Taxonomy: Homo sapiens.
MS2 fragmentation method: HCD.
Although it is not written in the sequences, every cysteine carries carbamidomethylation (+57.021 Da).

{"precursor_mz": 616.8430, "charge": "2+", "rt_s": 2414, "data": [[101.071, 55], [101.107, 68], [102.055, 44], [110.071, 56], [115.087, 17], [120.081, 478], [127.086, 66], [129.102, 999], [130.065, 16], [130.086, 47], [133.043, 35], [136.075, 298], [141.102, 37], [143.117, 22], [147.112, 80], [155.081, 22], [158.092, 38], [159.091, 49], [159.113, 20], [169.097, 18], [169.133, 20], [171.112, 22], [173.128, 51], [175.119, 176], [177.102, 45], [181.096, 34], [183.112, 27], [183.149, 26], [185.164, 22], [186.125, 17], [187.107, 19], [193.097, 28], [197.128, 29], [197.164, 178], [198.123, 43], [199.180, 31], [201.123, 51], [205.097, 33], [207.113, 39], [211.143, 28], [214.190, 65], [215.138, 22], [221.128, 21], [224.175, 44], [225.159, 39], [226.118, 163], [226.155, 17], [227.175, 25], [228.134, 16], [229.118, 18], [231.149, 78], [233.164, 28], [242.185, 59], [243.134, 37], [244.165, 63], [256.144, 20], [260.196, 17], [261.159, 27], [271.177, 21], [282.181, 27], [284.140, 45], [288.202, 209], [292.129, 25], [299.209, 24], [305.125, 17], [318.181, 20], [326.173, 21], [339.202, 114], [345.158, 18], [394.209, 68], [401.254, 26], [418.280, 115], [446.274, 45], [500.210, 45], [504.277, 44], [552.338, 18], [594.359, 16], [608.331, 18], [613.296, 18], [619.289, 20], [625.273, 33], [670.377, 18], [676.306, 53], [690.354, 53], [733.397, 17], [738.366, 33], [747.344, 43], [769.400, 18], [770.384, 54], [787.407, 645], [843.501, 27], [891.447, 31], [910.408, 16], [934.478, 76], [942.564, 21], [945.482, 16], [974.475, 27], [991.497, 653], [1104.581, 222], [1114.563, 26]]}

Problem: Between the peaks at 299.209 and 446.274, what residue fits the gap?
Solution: Delta = 147.065; match: phenylalanine (F) (residue mass 147.068).

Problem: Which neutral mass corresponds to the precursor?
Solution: Result 1231.671 Da; calc: (m/z − 1.00728) × 2.

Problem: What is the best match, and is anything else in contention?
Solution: KIGFPWSEIR
Estimated probability: 99%

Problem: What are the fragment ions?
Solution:
m/z 101.107: a1+
m/z 102.055: imm. E
m/z 120.081: imm. F
m/z 143.117: internal IG-CO
m/z 158.092: y1-NH3+
m/z 159.091: imm. W
m/z 171.112: internal IG
m/z 175.119: y1+
m/z 177.102: internal GF-CO
m/z 205.097: internal GF
m/z 214.190: a2+
m/z 215.138: internal EI-CO
m/z 224.175: b2-H2O+
m/z 225.159: b2-NH3+
m/z 242.185: b2+
m/z 243.134: internal EI
m/z 256.144: internal PW-CO
m/z 271.177: y2-NH3+
m/z 282.181: b3-NH3+
m/z 284.140: internal PW
m/z 288.202: y2+
m/z 299.209: b3+
m/z 318.181: internal IGF
m/z 394.209: y6++
m/z 418.280: a4+
m/z 446.274: b4+
m/z 500.210: internal PWSE
m/z 504.277: y4+
m/z 608.331: p-NH3++
m/z 613.296: internal PWSEI
m/z 690.354: y5+
m/z 769.400: y6-H2O+
m/z 770.384: y6-NH3+
m/z 787.407: y6+
m/z 934.478: y7+
m/z 945.482: b8+
m/z 974.475: y8-NH3+
m/z 991.497: y8+
m/z 1104.581: y9+

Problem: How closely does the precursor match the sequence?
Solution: The computed m/z is 616.8429; the error is therefore +0.1 ppm.

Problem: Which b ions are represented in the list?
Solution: b2, b3, b4 and b8.

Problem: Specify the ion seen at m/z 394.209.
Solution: m/z 394.209 is y6++: the last 6 residues (PWSEIR), charge 2+.

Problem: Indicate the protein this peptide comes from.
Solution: Moesin (MSN, P26038), residues 237 to 246 (shared; other genes: 2).